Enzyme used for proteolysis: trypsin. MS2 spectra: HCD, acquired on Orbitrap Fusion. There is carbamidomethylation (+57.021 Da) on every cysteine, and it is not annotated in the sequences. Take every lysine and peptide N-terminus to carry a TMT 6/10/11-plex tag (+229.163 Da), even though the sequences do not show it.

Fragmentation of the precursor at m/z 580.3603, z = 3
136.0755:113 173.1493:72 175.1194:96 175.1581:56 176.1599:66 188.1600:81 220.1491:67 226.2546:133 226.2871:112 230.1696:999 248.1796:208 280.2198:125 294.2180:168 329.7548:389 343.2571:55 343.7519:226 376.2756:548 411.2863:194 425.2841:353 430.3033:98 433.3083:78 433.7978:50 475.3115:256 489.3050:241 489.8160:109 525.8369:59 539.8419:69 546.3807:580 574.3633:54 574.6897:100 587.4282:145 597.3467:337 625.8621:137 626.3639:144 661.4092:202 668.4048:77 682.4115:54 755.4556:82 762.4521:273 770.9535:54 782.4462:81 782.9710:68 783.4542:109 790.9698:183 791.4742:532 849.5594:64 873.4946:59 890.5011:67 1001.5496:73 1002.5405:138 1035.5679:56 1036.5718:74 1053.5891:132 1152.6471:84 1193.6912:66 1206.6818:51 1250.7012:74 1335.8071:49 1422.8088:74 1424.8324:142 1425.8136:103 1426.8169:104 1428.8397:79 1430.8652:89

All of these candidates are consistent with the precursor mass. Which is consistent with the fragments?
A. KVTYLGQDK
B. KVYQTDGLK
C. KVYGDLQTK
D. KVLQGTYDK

B, which is KVYQTDGLK.

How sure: 99%
Explained peaks: 230.1696 whole tag, 546.3807 y3, 376.2756 y1, 425.2841 b3 2+, 597.3467 b6 2+, 762.4521 y5, 343.7519 b2 2+, 661.4092 y4, 294.2180 b1 2+, 587.4282 b1, 626.3639 b7 2+ 13C, 625.8621 b7 2+, 1053.5891 y7, 136.0755 imm. Y, 574.6897 precursor-NH3 3+, 1152.6471 y8, 1250.7012 b7, 539.8419 b5 2+, 1193.6912 b6, 849.5594 b3, 873.4946 y6-NH3, 1035.5679 y7-H2O, 574.3633 precursor-H2O 3+